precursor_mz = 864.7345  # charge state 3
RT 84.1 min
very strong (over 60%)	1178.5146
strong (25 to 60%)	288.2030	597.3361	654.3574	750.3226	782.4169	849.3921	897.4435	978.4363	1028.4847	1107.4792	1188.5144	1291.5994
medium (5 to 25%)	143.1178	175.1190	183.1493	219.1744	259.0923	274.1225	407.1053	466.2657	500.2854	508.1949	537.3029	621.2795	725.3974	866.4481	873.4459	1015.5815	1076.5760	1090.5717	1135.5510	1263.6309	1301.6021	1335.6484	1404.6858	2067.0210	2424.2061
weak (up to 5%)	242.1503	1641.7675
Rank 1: C(+39.99)VGHALEVEEALLC(+57.02)MDGAGPPDLR, 70% or something else, 30%
Precursor neutral mass: 2591.182 Da
Assigned peaks:
ion	m/z
y1	175.1190
y2	288.2030
y4	500.2854
y5	597.3361
y6	654.3574
y7	725.3974
y8	782.4169
y9	897.4435
y10	1028.4847
y11	1188.5144
y12	1301.6021
b5	508.1949
b6	621.2795
b7	750.3226
b8	849.3921
b9	978.4363
b10	1107.4792
b11	1178.5146
b12	1291.5994
b13	1404.6858
int EE	259.0923
int LC(+57.02)	274.1225
int C(+57.02)MD	407.1053

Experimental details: Biological source: Homo sapiens. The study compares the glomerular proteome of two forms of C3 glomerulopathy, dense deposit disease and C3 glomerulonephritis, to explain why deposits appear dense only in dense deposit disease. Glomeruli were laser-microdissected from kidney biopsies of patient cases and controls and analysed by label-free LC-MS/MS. The peptides result from digestion with trypsin.